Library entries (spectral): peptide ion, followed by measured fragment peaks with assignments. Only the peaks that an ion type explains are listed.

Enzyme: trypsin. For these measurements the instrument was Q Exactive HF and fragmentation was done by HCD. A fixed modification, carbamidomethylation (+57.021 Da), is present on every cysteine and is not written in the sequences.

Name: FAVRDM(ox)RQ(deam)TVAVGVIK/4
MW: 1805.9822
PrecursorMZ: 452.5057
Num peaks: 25
120.081 100 Imm-F
129.103 30 y1-18
130.087 18 y1-17
143.118 8 internal AV-28
147.113 28 y1
157.098 3 internal VG
171.113 3 internal AV
173.129 4 internal TV-28
185.165 31 internal VI-28
191.118 10 a2
201.124 4 internal TV
213.160 7 internal VI
219.113 3 b2
256.166 3 internal VGV
260.197 17 y2
416.287 19 y4
442.241 5 internal AVRD
515.355 5 y5
553.979 7 y15^3
561.772 9 b9^2
586.392 3 y6
589.314 3 b5
611.306 10 b10^2
646.825 15 b11^2
724.869 4 b13^2
Confidence in the match: probable

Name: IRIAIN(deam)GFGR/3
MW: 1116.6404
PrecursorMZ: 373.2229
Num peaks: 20
112.087 11 Imm-R-17
120.081 65 Imm-F
158.093 16 y1-17
175.119 43 y1
190.108 6 y3^2
192.142 9 b3^2
215.114 16 y2-17
227.661 46 b4^2
232.141 39 y2
341.716 14 b6^2
379.209 21 y3
383.277 9 b3
426.319 24 a4
436.230 100 y4
437.287 8 b4-17
454.314 79 b4
534.231 15 y5-17
539.403 15 a5
551.257 85 y5
567.398 11 b5
Confidence in the match: confident

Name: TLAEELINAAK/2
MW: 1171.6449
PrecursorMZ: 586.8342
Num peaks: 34
102.056 4 Imm-E
129.103 11 y1-18
130.087 6 y1-17
147.113 7 y1
157.134 5 internal LA-28
158.093 3 internal NA-28
173.092 6 internal AE-28
185.129 4 internal LA
186.088 2 internal NA
187.144 100 a2
197.129 3 b2-18
200.140 2 y2-18
201.087 9 internal AE
201.124 5 y2-17
215.139 31 b2
218.150 3 y2
228.135 3 internal IN
243.134 3 internal EL
259.093 2 internal EE
286.176 5 b3
289.187 4 y3
299.172 2 internal INA
330.130 6 internal AEE
372.177 2 internal EEL
386.204 3 y4-17
403.230 13 y4
415.219 2 b4
443.214 6 internal LAEE
516.314 7 y5
577.826 10 p-18^2
629.398 6 y6
758.441 8 y7
887.483 8 y8
958.520 23 y9
Confidence in the match: confident

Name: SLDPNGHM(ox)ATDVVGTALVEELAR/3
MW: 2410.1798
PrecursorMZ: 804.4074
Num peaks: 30
102.056 17 Imm-E
110.072 41 Imm-H
157.134 20 internal AL-28
159.077 13 internal GT
173.093 13 internal AT
173.129 100 a2
175.120 62 y1
185.129 24 internal AL
185.166 18 internal LV-28
201.124 73 b2
212.104 27 internal PN
213.160 15 internal LV
229.119 21 internal LD
246.157 21 y2
256.166 18 internal VVG
316.151 36 b3
359.241 19 y3
488.284 28 y4
578.241 25 b11^2
617.326 53 y5
627.775 20 b12^2
716.395 65 y6
829.479 63 y7
900.516 27 y8
939.400 13 b9
1001.565 13 y9
1040.577 14 y10-18
1058.586 64 y10
1155.476 16 b11
1157.654 16 y11
Confidence in the match: probable
Close rivals: SLDP(ox)NGHMATDVVGTALVEELAR (unlikely)